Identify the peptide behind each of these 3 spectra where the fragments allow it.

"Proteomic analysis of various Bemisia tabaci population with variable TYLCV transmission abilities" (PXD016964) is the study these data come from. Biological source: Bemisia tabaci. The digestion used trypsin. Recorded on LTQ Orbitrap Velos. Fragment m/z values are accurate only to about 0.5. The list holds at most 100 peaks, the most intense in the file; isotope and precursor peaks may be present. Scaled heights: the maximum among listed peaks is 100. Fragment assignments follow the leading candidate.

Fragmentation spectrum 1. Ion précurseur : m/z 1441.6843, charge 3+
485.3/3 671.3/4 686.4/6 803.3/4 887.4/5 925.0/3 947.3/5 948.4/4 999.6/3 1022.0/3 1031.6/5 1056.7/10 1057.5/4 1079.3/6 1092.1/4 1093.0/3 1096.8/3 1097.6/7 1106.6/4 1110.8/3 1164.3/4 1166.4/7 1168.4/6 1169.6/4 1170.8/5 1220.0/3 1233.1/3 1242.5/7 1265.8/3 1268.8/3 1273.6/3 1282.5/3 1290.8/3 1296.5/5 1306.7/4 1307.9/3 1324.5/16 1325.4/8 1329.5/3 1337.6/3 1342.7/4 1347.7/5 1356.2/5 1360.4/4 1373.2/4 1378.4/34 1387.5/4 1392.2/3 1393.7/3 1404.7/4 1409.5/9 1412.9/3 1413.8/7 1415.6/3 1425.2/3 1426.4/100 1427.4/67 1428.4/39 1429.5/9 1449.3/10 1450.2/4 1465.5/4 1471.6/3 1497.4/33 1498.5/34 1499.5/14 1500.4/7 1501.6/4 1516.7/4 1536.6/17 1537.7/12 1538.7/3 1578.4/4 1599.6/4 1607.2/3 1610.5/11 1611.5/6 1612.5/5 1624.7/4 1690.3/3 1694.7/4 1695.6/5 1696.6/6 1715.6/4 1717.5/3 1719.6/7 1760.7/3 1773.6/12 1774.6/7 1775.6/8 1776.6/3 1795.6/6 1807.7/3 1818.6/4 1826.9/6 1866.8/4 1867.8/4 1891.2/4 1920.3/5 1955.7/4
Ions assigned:
- 1079.3: y9
- 1166.4: y10
- 1329.5: y11
- 1426.4: y12
- 1497.4: y13
- 1610.5: y14
- 1773.6: y15
- 1056.7: y18^2
- 947.3: b9
- 1324.5: b12
- 1536.6: b14
- 1694.7: b16
- 1866.8: b18
- 1760.7: b34^2
- 1409.5: a13 or y12-17
- 1325.4: b12 isotope
- 1427.4: y12 isotope
- 1498.5: y13 isotope
- 1537.7: b14 isotope
- 1611.5: y14 isotope
- 1774.6: y15 isotope
- 1867.8: b18 isotope
Top hit: RLTDSGAMDYTIIVSATASDAAPLQYLAPYSGC[Methylthio]AMGEYFR selected as M+1, probability 75% or RLTDSGAMDYTIIVSATASDAAPLQ[Deamidated]YLAPYSGC[Methylthio]AMGEYFR, probability 15%
Either deamidation, or the instrument picked a heavier isotope.
Organism: Bemisia tabaci; Precursor neutral mass: 4322.031 Da (M+1 peak)

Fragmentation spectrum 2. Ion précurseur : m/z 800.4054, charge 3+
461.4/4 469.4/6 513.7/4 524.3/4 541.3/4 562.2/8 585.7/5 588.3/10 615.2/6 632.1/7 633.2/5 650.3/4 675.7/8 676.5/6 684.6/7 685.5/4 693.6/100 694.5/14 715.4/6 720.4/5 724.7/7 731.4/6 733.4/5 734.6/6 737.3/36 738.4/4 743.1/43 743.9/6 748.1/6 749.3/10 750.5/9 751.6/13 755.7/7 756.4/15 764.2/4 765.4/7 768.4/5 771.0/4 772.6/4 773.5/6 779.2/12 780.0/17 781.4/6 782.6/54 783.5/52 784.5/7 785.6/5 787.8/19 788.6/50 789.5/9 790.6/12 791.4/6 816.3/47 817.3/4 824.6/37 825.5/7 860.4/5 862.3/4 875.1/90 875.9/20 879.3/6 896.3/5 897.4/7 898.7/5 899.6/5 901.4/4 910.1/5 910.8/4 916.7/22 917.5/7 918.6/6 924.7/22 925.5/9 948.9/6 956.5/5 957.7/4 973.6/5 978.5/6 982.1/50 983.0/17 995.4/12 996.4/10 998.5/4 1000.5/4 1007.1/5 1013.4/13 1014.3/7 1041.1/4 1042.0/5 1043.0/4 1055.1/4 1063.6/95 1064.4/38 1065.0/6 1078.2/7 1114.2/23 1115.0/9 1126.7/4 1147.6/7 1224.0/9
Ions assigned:
- 461.4: y4
- 562.2: y5
- 860.4: y8
- 588.3: y11^2
- 693.6: y13^2
- 743.1: y14^2
- 824.6: y15^2
- 875.1: y16^2
- 924.7: y17^2
- 982.1: y18^2
- 1063.6: y19^2
- 1114.2: y20^2
- 650.3: b6
- 1013.4: b9
- 995.4: b9-18
- 996.4: b9-18 isotope
- 1014.3: b9 isotope
Top hit: NGTYDVTYVPNKEGANLTTNVK selected as M+1, probability 99%
PTMs: none; Chemical formula: C104H164N28O37; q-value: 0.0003; Organism: Bemisia tabaci; Precursor neutral mass: 2398.194 Da (M+1 peak)

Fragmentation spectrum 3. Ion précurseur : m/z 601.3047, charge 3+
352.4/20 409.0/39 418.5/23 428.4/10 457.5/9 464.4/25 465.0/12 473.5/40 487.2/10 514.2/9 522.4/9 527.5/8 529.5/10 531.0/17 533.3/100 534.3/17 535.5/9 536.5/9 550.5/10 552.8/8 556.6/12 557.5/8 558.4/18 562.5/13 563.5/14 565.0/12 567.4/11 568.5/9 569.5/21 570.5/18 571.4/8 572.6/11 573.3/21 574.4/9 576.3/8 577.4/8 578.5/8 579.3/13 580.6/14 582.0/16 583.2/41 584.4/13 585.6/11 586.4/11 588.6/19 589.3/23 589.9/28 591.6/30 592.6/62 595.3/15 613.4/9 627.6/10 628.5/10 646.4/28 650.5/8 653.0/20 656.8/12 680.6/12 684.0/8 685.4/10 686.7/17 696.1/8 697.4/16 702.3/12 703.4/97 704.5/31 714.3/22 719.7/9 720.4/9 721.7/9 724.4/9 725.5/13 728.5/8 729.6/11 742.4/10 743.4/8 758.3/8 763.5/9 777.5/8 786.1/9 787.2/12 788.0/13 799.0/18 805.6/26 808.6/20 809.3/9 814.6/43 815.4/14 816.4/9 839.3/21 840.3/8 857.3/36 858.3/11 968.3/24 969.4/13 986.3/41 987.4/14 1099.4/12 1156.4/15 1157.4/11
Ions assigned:
- 533.3: y4
- 646.4: y5
- 703.4: y6
- 409.0: y7^2
- 473.5: y8^2
- 531.0: y9^2
- 613.4: b5
- 742.4: b6
- 857.3: b7
- 986.3: b8
- 550.5: b9^2
- 1156.4: b10
- 814.6: b14^2
- 684.0: b12-18^2
- 534.3: y4 isotope
- 704.5: y6 isotope
- 858.3: b7 isotope
- 987.4: b8 isotope
- 1157.4: b10 isotope
Top hit: EVDRLEDELGLN[Deamidated]KDR, probability 98%
PTMs: deamidation on N12; Chemical formula: C74H124N22O30; Mass error: +3.8 ppm; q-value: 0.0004; Organism: Bemisia tabaci; Precursor neutral mass: 1800.892 Da